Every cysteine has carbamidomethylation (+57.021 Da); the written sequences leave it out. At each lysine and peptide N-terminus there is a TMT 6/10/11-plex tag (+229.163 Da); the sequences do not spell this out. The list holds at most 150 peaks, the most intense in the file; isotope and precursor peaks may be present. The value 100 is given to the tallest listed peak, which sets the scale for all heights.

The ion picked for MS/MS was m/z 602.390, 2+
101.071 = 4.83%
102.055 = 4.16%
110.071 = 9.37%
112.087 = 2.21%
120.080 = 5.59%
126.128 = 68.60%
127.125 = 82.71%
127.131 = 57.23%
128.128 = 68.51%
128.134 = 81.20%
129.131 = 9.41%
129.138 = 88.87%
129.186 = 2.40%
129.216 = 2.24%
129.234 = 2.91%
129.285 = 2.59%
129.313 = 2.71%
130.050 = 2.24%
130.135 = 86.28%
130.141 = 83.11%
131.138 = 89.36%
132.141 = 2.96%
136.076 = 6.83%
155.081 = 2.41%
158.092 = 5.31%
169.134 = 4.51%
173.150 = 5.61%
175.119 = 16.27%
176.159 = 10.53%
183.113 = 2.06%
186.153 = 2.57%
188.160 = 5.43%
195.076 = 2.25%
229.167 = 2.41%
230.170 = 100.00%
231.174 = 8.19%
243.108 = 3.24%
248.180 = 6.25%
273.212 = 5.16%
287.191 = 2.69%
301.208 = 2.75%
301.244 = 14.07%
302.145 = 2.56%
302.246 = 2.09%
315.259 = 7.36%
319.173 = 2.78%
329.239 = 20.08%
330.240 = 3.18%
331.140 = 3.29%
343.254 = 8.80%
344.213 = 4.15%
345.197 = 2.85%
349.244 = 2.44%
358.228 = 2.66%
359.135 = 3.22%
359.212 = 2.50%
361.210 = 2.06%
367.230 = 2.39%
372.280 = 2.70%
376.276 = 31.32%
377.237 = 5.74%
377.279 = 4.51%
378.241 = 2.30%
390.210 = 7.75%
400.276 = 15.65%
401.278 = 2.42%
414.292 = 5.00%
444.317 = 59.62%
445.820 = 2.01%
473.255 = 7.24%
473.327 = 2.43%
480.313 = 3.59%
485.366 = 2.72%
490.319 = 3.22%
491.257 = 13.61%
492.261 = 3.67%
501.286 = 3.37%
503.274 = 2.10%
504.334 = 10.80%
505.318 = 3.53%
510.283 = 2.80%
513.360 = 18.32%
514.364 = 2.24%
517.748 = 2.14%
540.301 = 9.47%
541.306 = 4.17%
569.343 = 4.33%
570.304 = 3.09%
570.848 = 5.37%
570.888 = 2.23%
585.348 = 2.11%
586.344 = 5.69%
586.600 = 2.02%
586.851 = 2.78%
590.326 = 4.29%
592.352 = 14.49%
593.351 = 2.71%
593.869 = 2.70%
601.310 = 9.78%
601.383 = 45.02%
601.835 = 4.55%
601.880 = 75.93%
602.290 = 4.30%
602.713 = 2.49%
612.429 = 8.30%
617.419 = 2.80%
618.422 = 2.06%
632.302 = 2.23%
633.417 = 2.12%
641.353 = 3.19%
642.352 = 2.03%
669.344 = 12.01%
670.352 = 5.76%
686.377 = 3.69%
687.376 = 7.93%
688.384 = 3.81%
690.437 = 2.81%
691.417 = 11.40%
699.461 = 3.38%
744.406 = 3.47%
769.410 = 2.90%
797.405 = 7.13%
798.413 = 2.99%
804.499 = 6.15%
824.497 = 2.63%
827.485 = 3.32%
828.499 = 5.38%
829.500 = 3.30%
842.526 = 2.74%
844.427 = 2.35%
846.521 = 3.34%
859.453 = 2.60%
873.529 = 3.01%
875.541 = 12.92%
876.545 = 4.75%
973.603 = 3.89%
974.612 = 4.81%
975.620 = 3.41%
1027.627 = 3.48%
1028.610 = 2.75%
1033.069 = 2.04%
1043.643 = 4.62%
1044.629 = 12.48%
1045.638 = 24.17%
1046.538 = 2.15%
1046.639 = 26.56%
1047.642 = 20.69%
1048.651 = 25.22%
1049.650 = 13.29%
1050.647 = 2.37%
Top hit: VAIVSEK
Match confidence: near certain, 99%
Modifications: only the fixed ones
Formula: C49[13C]8H100N10[15N]2O15
Intensity explained: 58%
Precursor neutral mass: 1202.765 Da
Residues the ladder does not order: none
Assigned peaks: cleaved tag = 230.170; tag reporter = 131.138; tag reporter = 129.138; tag reporter = 130.135; tag reporter = 130.141; tag reporter = 127.125; tag reporter = 128.134; tag reporter = 126.128; tag reporter = 128.128; tag reporter = 127.131; y1 = 376.276; b1 = 329.239; b3 = 513.360; b2 = 400.276; y3 = 592.352; a1 = 301.244; y6 = 875.541; y4 = 691.417; tag reporter = 129.131; b4 = 612.429; cleaved tag iso1 = 231.174; y5 = 804.499; b6 = 828.499; y6 iso1 = 876.545; y1 iso1 = 377.279; imm(E) = 102.055; y2 = 505.318; b5 = 699.461; b6 iso1 = 829.500; b1 iso1 = 330.240; tag reporter iso1 = 132.141; a3 = 485.366; y3 iso1 = 593.351; a2 = 372.280; prec-NH3++ = 593.869; b2 iso1 = 401.278; b3 iso1 = 514.364; a1 iso1 = 302.246

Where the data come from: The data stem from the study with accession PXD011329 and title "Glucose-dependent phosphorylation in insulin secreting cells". Organism: Rattus norvegicus. Experimental condition: strain: INS-1E; material: cell lysate; medium: Krebs-Ringer bicarbonate HEPES buffer; multiplexed conditions: high glucose 16.7 mM and low glucose 2.5 mM at 5, 30 and 60 min. Protease: trypsin. Measured on LTQ Orbitrap Elite.